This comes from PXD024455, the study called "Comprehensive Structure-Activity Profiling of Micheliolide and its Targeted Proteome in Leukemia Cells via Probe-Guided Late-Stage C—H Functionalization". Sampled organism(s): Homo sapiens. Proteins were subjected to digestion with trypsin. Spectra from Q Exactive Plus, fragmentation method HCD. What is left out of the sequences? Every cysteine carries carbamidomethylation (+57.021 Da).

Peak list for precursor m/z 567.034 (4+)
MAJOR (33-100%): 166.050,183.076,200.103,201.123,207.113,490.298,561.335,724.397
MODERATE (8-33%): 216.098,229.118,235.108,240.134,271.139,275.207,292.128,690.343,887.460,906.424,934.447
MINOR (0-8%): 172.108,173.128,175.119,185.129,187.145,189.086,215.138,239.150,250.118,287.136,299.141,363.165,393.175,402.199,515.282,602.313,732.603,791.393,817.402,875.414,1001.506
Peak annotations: 275.207 (y2) | 490.298 (y4) | 561.335 (y5) | 724.397 (y6) | 887.460 (y7) | 1001.506 (y8) | 200.103 (b2) | 271.139 (b3) | 183.076 (b2-NH3) | 172.108 (a2) | 173.128 (internal IS-CO) | 189.086 (internal ST) | 201.123 (internal IS) | 207.113 (internal AY-CO) | 216.098 (internal TN) | 229.118 (internal DI) | 235.108 (internal AY) | 287.136 (internal QTG) | 292.128 (internal YQ) | 363.165 (internal QAY) | 393.175 (internal YQT) | 402.199 (internal TGKD)
Ranked matches:
  AQAYQTGKDISTNYYASQKK [90%]
PTMs: none | Molecular formula: C99H153N27O34 | Matched intensity: 79% | Backbone bonds with an ion: 8 of 19 | Protein: Endoplasmin (HSP90B1, P14625)